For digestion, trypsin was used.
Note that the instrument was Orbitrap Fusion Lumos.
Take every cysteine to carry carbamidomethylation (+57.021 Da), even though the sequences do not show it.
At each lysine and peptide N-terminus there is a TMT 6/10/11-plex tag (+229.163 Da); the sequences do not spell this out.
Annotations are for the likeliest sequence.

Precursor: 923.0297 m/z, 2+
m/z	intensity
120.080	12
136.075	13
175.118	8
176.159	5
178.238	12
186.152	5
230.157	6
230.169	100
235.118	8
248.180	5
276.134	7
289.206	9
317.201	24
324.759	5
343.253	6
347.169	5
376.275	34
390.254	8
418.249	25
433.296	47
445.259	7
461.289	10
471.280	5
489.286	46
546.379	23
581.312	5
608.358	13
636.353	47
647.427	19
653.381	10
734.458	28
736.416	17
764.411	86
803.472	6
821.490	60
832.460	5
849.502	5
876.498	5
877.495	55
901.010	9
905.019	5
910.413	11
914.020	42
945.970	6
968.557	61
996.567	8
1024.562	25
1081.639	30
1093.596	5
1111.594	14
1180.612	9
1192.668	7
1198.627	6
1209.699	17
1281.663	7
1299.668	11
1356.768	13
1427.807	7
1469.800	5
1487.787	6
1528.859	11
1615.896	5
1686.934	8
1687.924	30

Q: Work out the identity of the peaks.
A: y1 (376.275); y2 (433.296); y3 (546.379); y4 (647.427); y5 (734.458); y6 (821.490); y7 (968.557); y8 (1081.639); y9 (1209.699); y10 (1356.768); y11 (1427.807); y12 (1528.859); b1 (317.201); b2 (418.249); b3 (489.286); b4 (636.353); b5 (764.411); b6 (877.495); b7 (1024.562); b8 (1111.594); b9 (1198.627); b10 (1299.668); y6-H2O (803.472); y9-NH3 (1192.668); b3-H2O (471.280); b9-H2O (1180.612); b10-H2O (1281.663); a1 (289.206); a2 (390.254); a3 (461.289); a4 (608.358); a5 (736.416); a6 (849.502); a7 (996.567); precursor-H2O^2 (914.020); FQ internal (276.134); AFQ internal (347.169); imm(F) (120.080); whole tag (230.169)

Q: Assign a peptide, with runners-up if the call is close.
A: {"STAFQLFSSTLGK": 0.99}

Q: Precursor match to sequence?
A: The deviation from the calculated m/z of 923.0297 is -0.1 ppm.

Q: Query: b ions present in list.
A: b1, b2, b3, b4, b5, b6, b7, b8, b9 and b10.

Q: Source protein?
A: Serotransferrin (TF, A0ABI7XZV6), residues 303 to 315.